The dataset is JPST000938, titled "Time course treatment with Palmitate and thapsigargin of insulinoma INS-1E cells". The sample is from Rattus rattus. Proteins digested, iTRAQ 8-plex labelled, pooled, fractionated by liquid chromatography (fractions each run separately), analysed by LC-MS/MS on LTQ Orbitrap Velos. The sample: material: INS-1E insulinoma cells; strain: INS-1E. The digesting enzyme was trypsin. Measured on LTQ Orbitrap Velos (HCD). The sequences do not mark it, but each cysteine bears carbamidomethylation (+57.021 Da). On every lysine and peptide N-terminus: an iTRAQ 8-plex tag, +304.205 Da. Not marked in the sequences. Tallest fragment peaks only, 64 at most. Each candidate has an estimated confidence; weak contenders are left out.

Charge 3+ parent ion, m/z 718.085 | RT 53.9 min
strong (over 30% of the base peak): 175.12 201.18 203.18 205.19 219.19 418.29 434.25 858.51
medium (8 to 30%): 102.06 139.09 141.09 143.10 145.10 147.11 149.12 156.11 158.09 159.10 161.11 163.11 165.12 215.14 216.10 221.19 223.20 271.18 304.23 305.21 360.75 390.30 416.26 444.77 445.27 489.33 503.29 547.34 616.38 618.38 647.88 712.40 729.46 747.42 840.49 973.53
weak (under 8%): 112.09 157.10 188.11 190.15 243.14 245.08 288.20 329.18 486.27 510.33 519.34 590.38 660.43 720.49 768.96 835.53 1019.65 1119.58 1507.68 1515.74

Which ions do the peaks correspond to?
[(175.12, "y1 +R"), (288.20, "y2 +I"), (416.26, "y3 +Q"), (503.29, "y4 +S"), (616.38, "y5 +L"), (729.46, "y6 +L"), (858.51, "y7 +E"), (973.53, "y8 +D"), (418.29, "b1 +L"), (489.33, "b2 +A"), (618.38, "b3 +E"), (747.42, "b4 +E"), (647.88, "b6^2 +KD"), (712.40, "b7^2 +E"), (768.96, "b8^2 +L"), (158.09, "y1-17"), (271.18, "y2-17"), (486.27, "y4-17"), (840.49, "y7-18"), (390.30, "a1"), (329.18, "int(LSQ)"), (102.06, "E immonium"), (112.09, "R-17 immonium"), (305.21, "whole tag")]

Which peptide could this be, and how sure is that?
LAEEKDELLSQIR (99%)

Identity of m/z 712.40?
Peak m/z 712.40 -> b7^2: the first 7 residues (LAEEKDE), charge 2+.

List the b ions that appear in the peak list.
b1, b2, b3, b4, b6, b7 and b8.